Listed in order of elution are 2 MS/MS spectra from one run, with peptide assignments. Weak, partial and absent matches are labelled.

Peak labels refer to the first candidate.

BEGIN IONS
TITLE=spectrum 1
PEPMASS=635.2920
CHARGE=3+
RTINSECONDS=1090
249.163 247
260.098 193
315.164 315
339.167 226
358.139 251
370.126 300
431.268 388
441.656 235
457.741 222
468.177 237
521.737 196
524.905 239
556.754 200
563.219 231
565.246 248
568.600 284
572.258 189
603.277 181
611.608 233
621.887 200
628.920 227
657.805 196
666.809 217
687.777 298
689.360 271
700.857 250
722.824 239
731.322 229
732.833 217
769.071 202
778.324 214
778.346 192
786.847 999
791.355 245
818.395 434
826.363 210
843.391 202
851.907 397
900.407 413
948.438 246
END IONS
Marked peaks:
786.847 → y12-17(2+)
818.395 → y6
851.907 → y13(2+)
315.164 → b3
689.360 → y5
722.824 → y11-17(2+)
731.322 → y11(2+)
666.809 → y10(2+)
843.391 → y13-17(2+)
657.805 → y10-18(2+)
572.258 → b5
Best match: NSLQEQQEEEEE(cam)ARK (0.15) / NSLQEQQEEEE(cam)EARK (0.15) / anything else (0.70)
The fragments leave the site open.
Neutral mass: 1902.854 Da

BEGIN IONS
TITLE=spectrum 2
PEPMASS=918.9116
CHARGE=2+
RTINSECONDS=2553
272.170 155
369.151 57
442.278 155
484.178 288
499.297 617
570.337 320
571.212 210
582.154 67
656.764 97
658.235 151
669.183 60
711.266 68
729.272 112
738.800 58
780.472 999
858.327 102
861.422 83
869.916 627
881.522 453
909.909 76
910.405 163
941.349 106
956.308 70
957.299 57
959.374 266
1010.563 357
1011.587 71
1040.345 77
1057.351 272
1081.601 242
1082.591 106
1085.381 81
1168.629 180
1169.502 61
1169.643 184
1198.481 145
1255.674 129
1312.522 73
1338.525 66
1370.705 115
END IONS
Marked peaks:
780.472 → y8
869.916 → p-98(2+)
499.297 → y5
881.522 → y9
1010.563 → y10
570.337 → y6
484.178 → b6-98
1057.351 → b11
959.374 → b11-98
1081.601 → y11
571.212 → b7-98
1168.629 → y12
910.405 → p-17(2+)
272.170 → y2
442.278 → y4
658.235 → b8-98
1255.674 → y13
1370.705 → y14
729.272 → b9-98
858.327 → b10-98
909.909 → p-18(2+)
956.308 → b10
582.154 → b6
1338.525 → b14
1169.502 → b13-98
669.183 → b7
369.151 → b5-98
Best match: GGGS(ph)QDSSAETPLAGGLPR (0.95)
Mods: phosphorylation on S4; Precursor mass error: +1.9 ppm; Protein: Glucagon receptor (GCGR, P47871); Neutral mass: 1835.809 Da; Residues the ladder does not order: G1-Q5, P12-L13, G16-L17, P18-R19

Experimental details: The sample comes from Homo sapiens. FreeStyle 293-F lysates; anti-FLAG (or streptavidin) enrichment on AssayMap Bravo; reduction, alkylation, trypsin/Lys-C digest; nanoElute C18 80 min gradient on timsTOF Pro, DDA-PASEF and DIA-PASEF; Mascot search and Skyline quantification. Sample details: strain: FreeStyle 293-F; material: cells; treatment: glucagon (1-29); dose: 1 µM; time: 10 min. Proteolytic enzyme: trypsin.